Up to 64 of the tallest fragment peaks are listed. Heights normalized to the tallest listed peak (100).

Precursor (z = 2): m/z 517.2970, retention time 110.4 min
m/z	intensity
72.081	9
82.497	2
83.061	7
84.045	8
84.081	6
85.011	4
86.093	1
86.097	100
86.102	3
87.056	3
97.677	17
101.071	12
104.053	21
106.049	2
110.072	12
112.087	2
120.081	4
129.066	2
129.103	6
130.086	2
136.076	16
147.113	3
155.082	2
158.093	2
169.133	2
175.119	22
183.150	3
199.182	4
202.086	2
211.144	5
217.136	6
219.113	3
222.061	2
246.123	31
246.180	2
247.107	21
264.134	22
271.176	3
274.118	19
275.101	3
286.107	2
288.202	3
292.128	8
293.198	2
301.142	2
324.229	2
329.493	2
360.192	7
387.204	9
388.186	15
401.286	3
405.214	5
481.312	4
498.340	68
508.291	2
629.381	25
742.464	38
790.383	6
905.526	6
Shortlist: {"QYLMPLIR": 0.99}
Precursor error: +0.4 ppm | Bond coverage: 7 of 7 | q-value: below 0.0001 | Organism: Leishmania tarentolae | Measured neutral mass: 1032.579 Da | Order taken from the database: none
Matched peaks:
m/z 84.05: imm(Q-NH3)
m/z 86.10: imm(L/I)
m/z 101.07: a1
m/z 104.05: imm(M)
m/z 112.09: imm(R-NH3)
m/z 136.08: imm(Y)
m/z 158.09: y1-NH3
m/z 175.12: y1
m/z 183.15: int PL-CO
m/z 211.14: int PL
m/z 264.13: a2
m/z 271.18: y2-NH3
m/z 274.12: b2-H2O
m/z 275.10: b2-NH3
m/z 288.20: y2
m/z 292.13: b2
m/z 324.23: int PLI
m/z 387.20: b3-H2O
m/z 388.19: b3-NH3
m/z 401.29: y3
m/z 405.21: b3
m/z 481.31: y4-NH3
m/z 498.34: y4
m/z 508.29: precursor-H2O^2
m/z 629.38: y5
m/z 742.46: y6
m/z 905.53: y7

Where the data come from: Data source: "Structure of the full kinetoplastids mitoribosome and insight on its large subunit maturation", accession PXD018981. Species in the dataset: Leishmania tarentolae and Trypanosoma cruzi cruzi. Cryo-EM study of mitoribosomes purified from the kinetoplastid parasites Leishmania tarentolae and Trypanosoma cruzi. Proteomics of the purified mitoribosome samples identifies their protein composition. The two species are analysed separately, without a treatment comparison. Cleavage enzyme: trypsin. The instrument was Q Exactive, and the fragmentation method was HCD.